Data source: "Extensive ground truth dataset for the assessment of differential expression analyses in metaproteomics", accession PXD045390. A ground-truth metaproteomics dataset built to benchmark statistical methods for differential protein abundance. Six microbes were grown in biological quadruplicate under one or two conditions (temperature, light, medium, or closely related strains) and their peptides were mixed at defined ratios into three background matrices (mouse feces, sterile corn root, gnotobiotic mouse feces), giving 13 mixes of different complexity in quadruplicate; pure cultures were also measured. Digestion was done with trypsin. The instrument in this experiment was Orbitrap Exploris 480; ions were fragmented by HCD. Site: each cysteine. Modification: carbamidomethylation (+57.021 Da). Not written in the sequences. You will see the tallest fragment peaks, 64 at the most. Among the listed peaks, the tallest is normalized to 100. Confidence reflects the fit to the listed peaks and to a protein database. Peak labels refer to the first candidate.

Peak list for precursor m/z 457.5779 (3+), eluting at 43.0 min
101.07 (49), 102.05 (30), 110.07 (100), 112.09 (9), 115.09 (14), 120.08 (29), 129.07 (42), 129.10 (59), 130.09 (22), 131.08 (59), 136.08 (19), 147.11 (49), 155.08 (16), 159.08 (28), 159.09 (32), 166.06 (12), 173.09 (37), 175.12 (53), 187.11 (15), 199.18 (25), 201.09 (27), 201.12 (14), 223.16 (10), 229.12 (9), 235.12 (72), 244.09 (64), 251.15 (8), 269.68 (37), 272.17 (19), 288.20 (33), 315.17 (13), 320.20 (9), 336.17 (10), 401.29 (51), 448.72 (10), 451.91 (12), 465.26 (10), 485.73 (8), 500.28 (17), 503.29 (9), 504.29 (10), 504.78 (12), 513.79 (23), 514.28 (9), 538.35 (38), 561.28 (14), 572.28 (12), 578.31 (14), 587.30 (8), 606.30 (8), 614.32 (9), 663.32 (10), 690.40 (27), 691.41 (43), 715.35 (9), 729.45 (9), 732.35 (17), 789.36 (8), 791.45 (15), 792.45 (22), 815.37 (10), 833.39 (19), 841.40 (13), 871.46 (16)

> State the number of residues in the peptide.
It has 11 residues.

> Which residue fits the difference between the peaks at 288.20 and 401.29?
A difference of 113.09 is observed; it matches leucine or isoleucine (L/I), residue mass 113.08.

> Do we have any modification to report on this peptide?
No, there is none to report.

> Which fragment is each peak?
175.12 y(1)
288.20 y(2)
401.29 y(3)
538.35 y(4)
269.68 y(4)++
320.20 y(5)++
561.28 b(4)
732.35 b(6)
833.39 b(7)
485.73 b(8)++
792.45 y(7)-H2O
815.37 b(7)-H2O
101.07 a(1)
451.91 p-NH3+++
102.05 imm E
110.07 imm H
112.09 imm R-NH3
120.08 imm F

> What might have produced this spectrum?
QRFENGTHILR (prob. 90%)

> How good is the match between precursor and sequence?
The calculated value is m/z 457.5811, and the resulting error is -7.0 ppm.

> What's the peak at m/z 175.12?
It is y(1) at m/z 175.12: the last residue (R), charge 1+.

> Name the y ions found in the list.
y1, y2, y3, y4 and y5.